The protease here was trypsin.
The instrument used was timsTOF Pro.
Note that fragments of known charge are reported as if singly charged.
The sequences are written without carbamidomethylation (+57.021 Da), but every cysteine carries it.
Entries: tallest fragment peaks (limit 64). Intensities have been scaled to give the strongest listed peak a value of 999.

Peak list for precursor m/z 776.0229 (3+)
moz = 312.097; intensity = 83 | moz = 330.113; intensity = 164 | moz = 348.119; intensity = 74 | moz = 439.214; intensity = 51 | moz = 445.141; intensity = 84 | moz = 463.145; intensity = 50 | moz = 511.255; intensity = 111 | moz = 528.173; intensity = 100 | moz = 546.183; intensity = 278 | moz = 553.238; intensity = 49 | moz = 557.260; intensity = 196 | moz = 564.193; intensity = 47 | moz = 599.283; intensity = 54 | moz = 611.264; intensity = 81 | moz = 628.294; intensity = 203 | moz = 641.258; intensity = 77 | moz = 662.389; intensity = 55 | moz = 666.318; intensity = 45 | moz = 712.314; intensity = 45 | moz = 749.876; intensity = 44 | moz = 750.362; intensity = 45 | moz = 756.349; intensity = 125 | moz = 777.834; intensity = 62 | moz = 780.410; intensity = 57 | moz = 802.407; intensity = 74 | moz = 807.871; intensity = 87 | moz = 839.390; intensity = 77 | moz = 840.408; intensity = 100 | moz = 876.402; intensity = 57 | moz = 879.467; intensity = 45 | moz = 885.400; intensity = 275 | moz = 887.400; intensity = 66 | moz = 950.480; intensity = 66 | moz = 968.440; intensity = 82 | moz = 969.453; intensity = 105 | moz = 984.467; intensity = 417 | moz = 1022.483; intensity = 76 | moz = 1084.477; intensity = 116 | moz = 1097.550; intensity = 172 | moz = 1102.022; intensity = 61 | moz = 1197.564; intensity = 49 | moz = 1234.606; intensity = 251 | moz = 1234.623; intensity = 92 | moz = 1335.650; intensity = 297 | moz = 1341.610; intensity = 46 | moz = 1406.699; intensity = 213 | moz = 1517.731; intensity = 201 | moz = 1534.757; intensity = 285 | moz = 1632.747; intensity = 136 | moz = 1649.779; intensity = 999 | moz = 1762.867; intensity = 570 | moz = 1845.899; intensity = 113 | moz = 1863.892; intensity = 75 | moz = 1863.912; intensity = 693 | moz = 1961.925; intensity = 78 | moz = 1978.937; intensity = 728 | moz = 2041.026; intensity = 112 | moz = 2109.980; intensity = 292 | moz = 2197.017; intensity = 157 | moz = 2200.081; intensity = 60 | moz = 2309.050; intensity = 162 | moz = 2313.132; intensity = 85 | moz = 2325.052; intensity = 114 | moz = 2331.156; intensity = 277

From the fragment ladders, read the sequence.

Charge 3+ and m/z 776.0229 put the neutral mass of the precursor at 2325.047 Da.

y ions read from the C-terminal end; the starting point is water plus a proton (19.018):
y? 557.260: +538.242 = a stretch of undetermined residues
y? 628.294: +71.034 = A
y? 756.349: +128.055 = Q
y? 885.400: +129.051 = E
y? 984.467: +99.067 = V
y? 1097.550: +113.083 = L/I
y? 1234.606: +137.056 = H
y? 1335.650: +101.044 = T
y? 1406.699: +71.049 = A
y? 1534.757: +128.058 = Q
y? 1649.779: +115.022 = D
y? 1762.867: +113.088 = L/I
y? 1863.912: +101.045 = T
y? 1978.937: +115.025 = D
y? 2109.980: +131.043 = M
y? 2197.017: +87.037 = S
MH+ minus the last y ion: 129.04 = E

b series, N-terminal end first, starting from the mass of a proton (1.007):
b? 348.119: +347.112 = a stretch of undetermined residues
b? 463.145: +115.026 = D
b? 564.193: +101.048 = T

From these steps alone: ESMDTLDQATHLVEQA[gap 538.242]. I and L are not distinguished.

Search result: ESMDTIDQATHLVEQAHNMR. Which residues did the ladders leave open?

HNMR weighs 538.243, for the gap of 538.242.
Calculated mass 2325.048 Da; observed 2325.047 Da.

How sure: almost certain, 99%
Assigned peaks: b3-H2O (330.113) | b3 (348.119) | b4-H2O (445.141) | b4 (463.145) | b5-H2O (546.183) | y4 (557.260) | b5 (564.193) | y5-NH3 (611.264) | y5 (628.294) | y6 (756.349) | b16-H2O++ (876.402) | y7 (885.400) | y8 (984.467) | y9 (1097.550) | y10 (1234.606) | y11 (1335.650) | y12 (1406.699) | y13-NH3 (1517.731) | y13 (1534.757) | y14-NH3 (1632.747) | y14 (1649.779) | y15 (1762.867) | y16-H2O (1845.899) | y16 (1863.912) | y17-NH3 (1961.925) | y17 (1978.937) | y18 (2109.980) | y19 (2197.017)